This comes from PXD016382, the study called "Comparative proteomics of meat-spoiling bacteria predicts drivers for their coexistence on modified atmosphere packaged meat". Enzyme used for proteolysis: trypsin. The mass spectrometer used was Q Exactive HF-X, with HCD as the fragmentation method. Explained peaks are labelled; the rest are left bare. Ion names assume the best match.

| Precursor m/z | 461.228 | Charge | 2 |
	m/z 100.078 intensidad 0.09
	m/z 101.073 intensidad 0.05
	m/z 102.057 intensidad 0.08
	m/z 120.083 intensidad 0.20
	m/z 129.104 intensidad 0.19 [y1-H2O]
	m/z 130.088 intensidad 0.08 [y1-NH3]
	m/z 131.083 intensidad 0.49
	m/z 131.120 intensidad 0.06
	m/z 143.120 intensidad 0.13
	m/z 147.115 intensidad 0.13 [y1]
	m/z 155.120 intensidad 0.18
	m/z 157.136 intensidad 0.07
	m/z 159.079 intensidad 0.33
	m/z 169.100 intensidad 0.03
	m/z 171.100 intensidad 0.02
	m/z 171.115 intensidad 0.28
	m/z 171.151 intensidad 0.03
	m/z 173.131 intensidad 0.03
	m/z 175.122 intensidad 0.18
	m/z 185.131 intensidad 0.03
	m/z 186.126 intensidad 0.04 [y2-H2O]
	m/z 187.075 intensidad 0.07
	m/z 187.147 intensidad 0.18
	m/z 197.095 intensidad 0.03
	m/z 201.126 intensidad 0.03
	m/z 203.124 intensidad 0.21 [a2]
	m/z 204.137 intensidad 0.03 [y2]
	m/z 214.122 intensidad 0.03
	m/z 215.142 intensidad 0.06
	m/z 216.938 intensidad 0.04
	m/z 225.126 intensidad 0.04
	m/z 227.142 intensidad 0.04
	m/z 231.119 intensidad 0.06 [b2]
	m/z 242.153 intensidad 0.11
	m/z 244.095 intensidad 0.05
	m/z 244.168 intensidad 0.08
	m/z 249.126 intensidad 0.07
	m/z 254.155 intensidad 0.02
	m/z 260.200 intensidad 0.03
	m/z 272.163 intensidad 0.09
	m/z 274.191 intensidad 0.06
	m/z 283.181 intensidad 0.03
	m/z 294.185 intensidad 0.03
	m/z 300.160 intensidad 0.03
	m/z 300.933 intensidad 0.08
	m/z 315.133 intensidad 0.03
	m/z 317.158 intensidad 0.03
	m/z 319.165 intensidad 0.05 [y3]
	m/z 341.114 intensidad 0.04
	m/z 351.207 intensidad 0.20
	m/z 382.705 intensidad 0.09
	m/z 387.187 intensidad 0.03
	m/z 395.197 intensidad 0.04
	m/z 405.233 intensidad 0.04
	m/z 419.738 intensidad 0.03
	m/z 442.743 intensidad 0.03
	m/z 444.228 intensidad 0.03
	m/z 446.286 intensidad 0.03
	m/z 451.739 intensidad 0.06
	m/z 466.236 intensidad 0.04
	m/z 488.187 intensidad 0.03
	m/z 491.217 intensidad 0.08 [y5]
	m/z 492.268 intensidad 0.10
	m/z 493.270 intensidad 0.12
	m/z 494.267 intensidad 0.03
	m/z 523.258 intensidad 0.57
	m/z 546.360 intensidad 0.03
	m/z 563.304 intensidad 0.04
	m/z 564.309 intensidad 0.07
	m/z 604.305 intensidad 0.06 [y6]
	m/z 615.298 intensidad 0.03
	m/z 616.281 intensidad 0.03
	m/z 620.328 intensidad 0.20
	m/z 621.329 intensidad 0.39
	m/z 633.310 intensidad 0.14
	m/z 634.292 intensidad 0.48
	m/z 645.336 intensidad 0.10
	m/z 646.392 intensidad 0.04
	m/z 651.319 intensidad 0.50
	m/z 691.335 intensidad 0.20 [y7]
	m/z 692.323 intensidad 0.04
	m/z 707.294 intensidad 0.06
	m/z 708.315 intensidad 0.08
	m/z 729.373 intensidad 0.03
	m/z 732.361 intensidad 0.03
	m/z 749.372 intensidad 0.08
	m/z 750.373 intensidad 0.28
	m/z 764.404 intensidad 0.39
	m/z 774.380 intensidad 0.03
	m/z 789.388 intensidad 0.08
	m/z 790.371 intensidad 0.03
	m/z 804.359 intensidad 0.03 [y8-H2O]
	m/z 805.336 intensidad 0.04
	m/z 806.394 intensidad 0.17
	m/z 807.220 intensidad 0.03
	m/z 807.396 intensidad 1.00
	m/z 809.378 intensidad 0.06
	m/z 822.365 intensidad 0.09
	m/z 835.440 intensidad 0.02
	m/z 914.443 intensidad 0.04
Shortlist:
1. VMSIGDDGK (very likely, 90%)
Mods: none; Formula: C37H64N10O15S; Calculated mass: 920.4273 Da; Matched intensity: 11%; Backbone bonds with an ion: 6 of 8; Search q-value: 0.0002; Residues the ladder does not order: V1-M2, G5-D6